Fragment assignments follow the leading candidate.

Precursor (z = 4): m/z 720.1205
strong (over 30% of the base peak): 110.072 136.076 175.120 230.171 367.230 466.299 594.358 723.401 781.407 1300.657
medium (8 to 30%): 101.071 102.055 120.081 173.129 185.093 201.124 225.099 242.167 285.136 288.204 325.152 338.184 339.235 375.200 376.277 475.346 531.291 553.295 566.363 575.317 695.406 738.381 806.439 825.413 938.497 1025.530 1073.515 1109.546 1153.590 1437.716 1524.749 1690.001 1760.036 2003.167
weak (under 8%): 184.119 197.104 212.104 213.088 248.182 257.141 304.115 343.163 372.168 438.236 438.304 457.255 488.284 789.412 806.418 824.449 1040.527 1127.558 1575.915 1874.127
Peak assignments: 175.12 [y1 +R] | 375.20 [y3 +AE] | 488.28 [y4 +L] | 575.32 [y5 +S] | 738.38 [y6 +Y] | 825.41 [y7 +S] | 938.50 [y8 +L] | 1025.53 [y9 +S] | 1153.59 [y10 +Q] | 1300.66 [y11 +F] | 1437.72 [y12 +H] | 1524.75 [y13 +S] | 367.23 [b1 +[TMT6plex]-H] | 184.12 [b1++] | 466.30 [b2 +V] | 594.36 [b3 +Q] | 723.40 [b4 +E] | 824.45 [b5 +T] | 1040.53 [b7 +TD] | 1127.56 [b8 +S] | 789.41 [b12++] | 806.44 [b5-H2O] | 1109.55 [b8-H2O] | 339.24 [a1] | 438.30 [a2] | 566.36 [a3] | 695.41 [a4] | 173.13 [SI-CO internal] | 197.10 [SH-CO internal] | 201.12 [SI internal] | 225.10 [SH internal] | 257.14 [HF-CO internal] | 285.14 [HF internal] | 304.12 [TDS internal] | 338.18 [LSH internal] | 372.17 [SHF internal] | 101.07 [imm(Q)] | 102.06 [imm(E)] | 110.07 [imm(H)] | 120.08 [imm(F)] | 136.08 [imm(Y)] | 230.17 [intact tag]
Likeliest peptide: [TMT6plex]-HVQETTDSILSHFQSLSYSLAER 0.99
PTMs: a TMT 6/10/11-plex tag on the N-terminus
Formula: C123[13C]4H198N33[15N]O42
Calculated monoisotopic mass: 2876.4507 Da
Backbone bonds with an ion: 19 of 22
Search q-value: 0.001
Protein: Microtubule-actin cross-linking factor 1, isoforms 1/2/3/4/5 (MACF1, Q9UPN3)
Residues: 4081-4103
Taxon: Homo sapiens
Observed mass: 2876.453 Da

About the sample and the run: Source species: Homo sapiens. Conditions of this sample: strain: iPSC line with NKX2-1 GFP and SFTPC tdTomato reporters; material: iPSC-derived alveolar epithelial type 2 cells; genotype: doxycycline-inducible KRAS G12D in AAVS1; extract: whole proteome; tmt mix: doxycycline vs vehicle. The proteins had been digested by trypsin. MS used: Q Exactive HF-X. These are deconvoluted peaks, so an ion of higher charge, the precursor included, can appear at its 1+ m/z.